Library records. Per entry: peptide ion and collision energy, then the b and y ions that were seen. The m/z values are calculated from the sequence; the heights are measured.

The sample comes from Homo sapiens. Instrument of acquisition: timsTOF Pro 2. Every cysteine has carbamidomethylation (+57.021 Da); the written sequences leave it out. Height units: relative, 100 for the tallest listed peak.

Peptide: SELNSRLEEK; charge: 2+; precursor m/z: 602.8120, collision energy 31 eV
217.082	69	b2
276.155	9	y2
405.198	63	y3
518.282	73	y4
674.383	21	y5
687.342	39	b6
761.415	100	y6
875.458	90	y7
929.469	64	b8
988.542	31	y8
1058.511	38	b9

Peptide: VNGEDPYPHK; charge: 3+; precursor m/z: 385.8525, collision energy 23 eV
284.172	57	y2
321.174	74	y5^2+
381.224	100	y3
400.183	34	b4
544.288	29	y4
641.341	54	y5
756.367	22	y6
942.432	14	y8

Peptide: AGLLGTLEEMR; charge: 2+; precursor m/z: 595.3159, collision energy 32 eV
242.150	22	b3
306.159	5	y2
355.234	5	b4
435.202	4	y3
513.303	5	b6
564.245	24	y4
626.387	3	b7
677.329	12	y5
755.430	2	b8
778.376	13	y6
835.398	100	y7
884.472	4	b9
948.482	18	y8
1015.513	4	b10
1061.566	5	y9
1118.587	3	y10

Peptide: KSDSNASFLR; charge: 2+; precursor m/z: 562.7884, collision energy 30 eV
288.203	39	y2
331.161	34	b3
418.193	40	b4
522.303	69	y4
593.341	30	y5
603.273	43	b6
707.383	32	y6
794.416	49	y7
837.374	41	b8
909.442	100	y8
996.474	59	y9

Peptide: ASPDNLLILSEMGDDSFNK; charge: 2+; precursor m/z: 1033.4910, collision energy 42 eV
371.156	40	b4
408.224	69	y3
495.256	43	y4
598.283	59	b6
711.367	74	b7
725.310	100	y6
782.332	32	y7
824.451	57	b8
913.372	75	y8
937.535	37	b9
1024.567	69	b10
1042.415	15	y9
1129.447	76	y10
1242.531	56	y11
1341.672	76	b13
1468.699	34	y13